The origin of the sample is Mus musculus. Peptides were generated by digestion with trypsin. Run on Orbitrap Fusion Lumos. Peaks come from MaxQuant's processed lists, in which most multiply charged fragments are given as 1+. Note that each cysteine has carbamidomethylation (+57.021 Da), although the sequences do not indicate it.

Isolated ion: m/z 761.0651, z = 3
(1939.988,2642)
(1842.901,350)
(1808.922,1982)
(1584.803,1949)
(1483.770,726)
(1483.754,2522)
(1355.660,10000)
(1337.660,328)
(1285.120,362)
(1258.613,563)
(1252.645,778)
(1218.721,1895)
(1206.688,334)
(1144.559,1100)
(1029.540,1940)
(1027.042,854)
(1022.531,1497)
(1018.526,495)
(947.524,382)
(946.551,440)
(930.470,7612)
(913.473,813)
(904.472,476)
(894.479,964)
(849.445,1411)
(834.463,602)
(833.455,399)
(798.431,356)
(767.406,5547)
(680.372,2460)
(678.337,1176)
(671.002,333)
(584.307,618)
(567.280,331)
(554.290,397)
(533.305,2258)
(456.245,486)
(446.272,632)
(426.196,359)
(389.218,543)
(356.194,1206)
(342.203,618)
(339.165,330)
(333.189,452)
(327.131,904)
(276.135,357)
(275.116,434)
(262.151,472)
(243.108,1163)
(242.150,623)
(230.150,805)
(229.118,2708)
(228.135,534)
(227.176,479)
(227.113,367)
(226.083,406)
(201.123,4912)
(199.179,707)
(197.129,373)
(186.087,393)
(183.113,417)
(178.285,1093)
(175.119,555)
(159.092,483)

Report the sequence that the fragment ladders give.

The precursor appears at m/z 761.0651 with charge 3+; its neutral mass is 2280.173 Da.

y ions: C-terminus first, starting mass water plus a proton (19.018):
y1 175.119: +156.101 = R
y2 262.151: +87.032 = S
y3 333.189: +71.038 = A
y4 446.272: +113.083 = L/I
y5 533.305: +87.033 = S
y6 680.372: +147.067 = F
y7 767.406: +87.034 = S
y8 930.470: +163.064 = Y
y9 1029.540: +99.070 = V
y10 1144.559: +115.019 = D
y11 1258.613: +114.054 = N
y12 1355.660: +97.047 = P
y13 1483.754: +128.094 = K
y14 1584.803: +101.049 = T
y ion 1939.988: +355.185 = residues not identified by this step
Spacing between the final y ion and MH+: 341.19 = residues not identified by this step

Series: b; read from: N-terminus; start: a proton (1.007):
b2 229.118: +228.111 = a gap that could be D + L/I, or E + V, or M + P
b3 342.203: +113.085 = L/I
b4 456.245: +114.042 = N
b5 584.307: +128.062 = Q
b7 798.431: +214.124 = a gap that could be L/I + T
b ion 1252.645: +454.214 = residues not identified by this step

Joining the ladders at b 584.307 and y 1584.803: 113.08 = L/I

Together the steps give [gap 228.111]LNQLTKPNDVYSFSLASR, with each open stretch written as its mass. Any L could be I.

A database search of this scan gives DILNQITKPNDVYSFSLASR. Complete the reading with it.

- DI: calculated 228.111, observed 228.111
Calculated mass 2280.175 Da; observed 2280.173 Da.

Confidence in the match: 0.99
Fragment annotation: y1 175.119, internal IL-CO 199.179, a2 201.123, internal IL 227.176, internal LN 228.135, b2 229.118, internal TK 230.150, internal QI 242.150, internal NQ 243.108, y2 262.151, internal PND 327.131, y3 333.189, b3 342.203, internal LNQ 356.194, internal PNDV 426.196, y4 446.272, b4 456.245, y5 533.305, b5-NH3 567.280, b5 584.307, y12^2 678.337, y6 680.372, y7 767.406, b7 798.431, y15^2 849.445, y16-H2O^2 904.472, y16^2 913.473, y8 930.470, y18-NH3^2 1018.526, y18^2 1027.042, y9 1029.540, y10 1144.559, b11 1252.645, y11 1258.613, y12-H2O 1337.660, y12 1355.660, y13 1483.754, y14 1584.803, y16-NH3 1808.922, y17 1939.988